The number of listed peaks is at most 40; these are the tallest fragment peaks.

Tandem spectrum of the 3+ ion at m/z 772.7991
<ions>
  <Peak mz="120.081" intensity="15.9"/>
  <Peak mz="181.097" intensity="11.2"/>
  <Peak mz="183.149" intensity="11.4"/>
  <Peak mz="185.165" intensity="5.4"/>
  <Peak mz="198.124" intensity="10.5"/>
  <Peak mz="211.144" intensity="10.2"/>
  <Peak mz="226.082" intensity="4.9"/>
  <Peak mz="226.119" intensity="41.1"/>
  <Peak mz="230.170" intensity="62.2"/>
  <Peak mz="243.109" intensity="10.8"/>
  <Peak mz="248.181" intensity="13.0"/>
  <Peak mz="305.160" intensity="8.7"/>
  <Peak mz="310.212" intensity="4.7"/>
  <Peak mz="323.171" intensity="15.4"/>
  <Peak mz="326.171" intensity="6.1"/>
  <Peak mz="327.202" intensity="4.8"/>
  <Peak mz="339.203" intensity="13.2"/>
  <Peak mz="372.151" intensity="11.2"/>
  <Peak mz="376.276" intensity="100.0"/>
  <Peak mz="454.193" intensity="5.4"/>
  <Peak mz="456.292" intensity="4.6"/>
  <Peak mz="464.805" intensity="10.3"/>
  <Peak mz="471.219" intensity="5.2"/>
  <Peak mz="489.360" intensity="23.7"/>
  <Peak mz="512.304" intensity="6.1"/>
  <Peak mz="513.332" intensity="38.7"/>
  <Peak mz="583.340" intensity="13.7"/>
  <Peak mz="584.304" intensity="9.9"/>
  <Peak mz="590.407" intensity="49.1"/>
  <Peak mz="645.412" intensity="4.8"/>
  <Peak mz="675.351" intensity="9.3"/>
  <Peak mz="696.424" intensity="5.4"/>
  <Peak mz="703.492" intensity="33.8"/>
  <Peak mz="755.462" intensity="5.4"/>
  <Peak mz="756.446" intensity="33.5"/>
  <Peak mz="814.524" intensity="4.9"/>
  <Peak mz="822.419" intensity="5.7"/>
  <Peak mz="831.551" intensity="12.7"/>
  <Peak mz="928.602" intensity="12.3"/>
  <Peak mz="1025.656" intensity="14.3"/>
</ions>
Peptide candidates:
  LVNQEVLADPLVPPQLTIK[+229.1629] - confident, 99%
PTMs: a TMT 6/10/11-plex tag on K19
Elemental formula: C104[13C]4H183N24[15N]O30
Calculated monoisotopic mass: 2315.3667 Da
Precursor mass error: +3.8 ppm
Matched intensity: 79%
Backbone bonds with an ion: 9 of 18
Protein's organism: Mus musculus
Neutral mass: 2315.375 Da
Residues the ladder does not order: L1-N3, Q4-E5, V6-V12
Annotated peaks: 183.149 PL-CO internal, 185.165 a2, 198.124 PQ-CO internal, 211.144 PL internal, 226.119 PQ internal, 230.170 intact tag, 243.109 NQ internal, 310.212 PLV internal, 323.171 PPQ internal, 326.171 DPL internal, 327.202 b3, 339.203 PQL internal, 372.151 NQE internal, 376.276 y1, 456.292 y6-NH3^2, 464.805 y6^2, 471.219 VNQE internal, 489.360 y2, 513.332 y7^2, 584.304 b5, 590.407 y3, 703.492 y4, 814.524 y5-NH3, 831.551 y5, 928.602 y6, 1025.656 y7

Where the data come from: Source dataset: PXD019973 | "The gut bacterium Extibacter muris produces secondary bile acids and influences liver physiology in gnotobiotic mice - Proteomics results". The origin of the sample is Mus musculus. Conditions of this sample: material: liver. Peptides were generated by digestion with trypsin. The instrument in this experiment was Q Exactive HF.